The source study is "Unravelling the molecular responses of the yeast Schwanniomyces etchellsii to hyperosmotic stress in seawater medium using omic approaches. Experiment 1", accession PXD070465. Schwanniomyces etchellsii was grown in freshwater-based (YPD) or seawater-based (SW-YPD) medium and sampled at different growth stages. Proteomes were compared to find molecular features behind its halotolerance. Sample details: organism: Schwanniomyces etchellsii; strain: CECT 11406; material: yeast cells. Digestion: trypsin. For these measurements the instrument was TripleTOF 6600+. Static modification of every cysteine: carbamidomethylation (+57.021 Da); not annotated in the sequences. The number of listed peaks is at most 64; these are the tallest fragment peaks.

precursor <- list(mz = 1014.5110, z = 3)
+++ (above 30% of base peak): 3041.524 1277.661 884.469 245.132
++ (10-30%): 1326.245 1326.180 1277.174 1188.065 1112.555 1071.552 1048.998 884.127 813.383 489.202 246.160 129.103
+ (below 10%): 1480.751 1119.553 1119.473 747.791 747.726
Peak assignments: 246.160: y2+ +AR | 1119.553: y9+ | 1071.552: y18++ | 1277.174: y22++ | 489.202: b4+ | 813.383: b7+ +PNL | 1277.661: b22++
Rank 1: [+42.0106]-SDFPPNLSIRPLTVEDVDKCVELEAR, probability 60%
Measured neutral mass: 3040.511 Da